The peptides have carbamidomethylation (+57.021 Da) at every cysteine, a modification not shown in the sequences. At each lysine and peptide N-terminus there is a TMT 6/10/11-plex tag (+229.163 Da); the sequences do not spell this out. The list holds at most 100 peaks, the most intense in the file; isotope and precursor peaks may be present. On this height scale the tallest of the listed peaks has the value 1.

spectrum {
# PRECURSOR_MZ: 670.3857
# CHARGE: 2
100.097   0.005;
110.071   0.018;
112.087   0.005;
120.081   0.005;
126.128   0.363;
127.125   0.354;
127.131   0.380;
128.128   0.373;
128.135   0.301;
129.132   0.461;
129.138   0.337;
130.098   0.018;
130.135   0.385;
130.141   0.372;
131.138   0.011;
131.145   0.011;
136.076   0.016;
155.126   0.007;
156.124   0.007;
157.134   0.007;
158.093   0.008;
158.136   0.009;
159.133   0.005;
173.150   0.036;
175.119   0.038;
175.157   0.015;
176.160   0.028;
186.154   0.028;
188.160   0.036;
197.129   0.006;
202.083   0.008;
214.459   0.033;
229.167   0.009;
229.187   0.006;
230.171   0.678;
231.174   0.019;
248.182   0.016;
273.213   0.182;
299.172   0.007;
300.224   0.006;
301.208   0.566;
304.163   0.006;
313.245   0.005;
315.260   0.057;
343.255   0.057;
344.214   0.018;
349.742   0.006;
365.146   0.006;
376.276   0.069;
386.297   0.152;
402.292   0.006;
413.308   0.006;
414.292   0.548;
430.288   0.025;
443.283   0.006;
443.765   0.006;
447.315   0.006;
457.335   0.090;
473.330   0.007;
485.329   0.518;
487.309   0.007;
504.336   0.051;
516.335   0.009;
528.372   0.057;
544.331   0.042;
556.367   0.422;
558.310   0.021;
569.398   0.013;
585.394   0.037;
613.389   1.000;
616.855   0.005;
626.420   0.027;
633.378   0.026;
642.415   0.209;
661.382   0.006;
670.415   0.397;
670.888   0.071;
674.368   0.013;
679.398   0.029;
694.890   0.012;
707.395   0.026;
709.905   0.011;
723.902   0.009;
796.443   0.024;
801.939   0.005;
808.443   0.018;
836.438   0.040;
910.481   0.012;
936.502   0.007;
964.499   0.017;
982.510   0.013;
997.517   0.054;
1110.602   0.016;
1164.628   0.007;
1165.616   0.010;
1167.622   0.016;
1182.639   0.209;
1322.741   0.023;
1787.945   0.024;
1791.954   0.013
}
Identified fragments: y(1) +K = 376.276 | y(2) +Q = 504.336 | y(3) +E = 633.378 | y(4) +Y = 796.443 | y(5) +N = 910.481 | y(6) +S = 997.517 | b(1) +L = 343.255 | b(2) +S = 430.288 | b(3) +N = 544.331 | b(4) +Y = 707.395 | b(5) +E = 836.438 | b(6) +Q = 964.499 | y(2)-NH3 = 487.309 | a(1) = 315.260 | a(2) = 402.292 | a(3) = 516.335 | a(4) = 679.398 | a(5) = 808.443 | a(6) = 936.502 | precursor-H2O(2+) = 661.382 | immonium Y = 136.076 | whole tag = 230.171 | reporter = 126.128 | reporter = 127.125 | reporter = 127.131 | reporter = 128.128 | reporter = 128.135 | reporter = 129.132 | reporter = 129.138 | reporter = 130.135 | reporter = 130.141 | reporter = 131.138 | reporter = 131.145 | whole tag iso1 = 231.174
ID: LSNYEQK, probability 0.90
Modifications: only the fixed ones; Error: +1.4 ppm; Intensity explained: 47%; From protein: Transport and Golgi organization protein 1 homolog (MIA3, Q5JRA6); Residues: 1234-1240; Taxon: Homo sapiens

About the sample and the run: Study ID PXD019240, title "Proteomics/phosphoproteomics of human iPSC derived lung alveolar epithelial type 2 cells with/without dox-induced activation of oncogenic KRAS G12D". The sample under study is from Homo sapiens. Digested with trypsin. Acquired on Q Exactive HF-X. Multiply charged fragments may be listed at their singly charged m/z, since the data were charge-deconvoluted.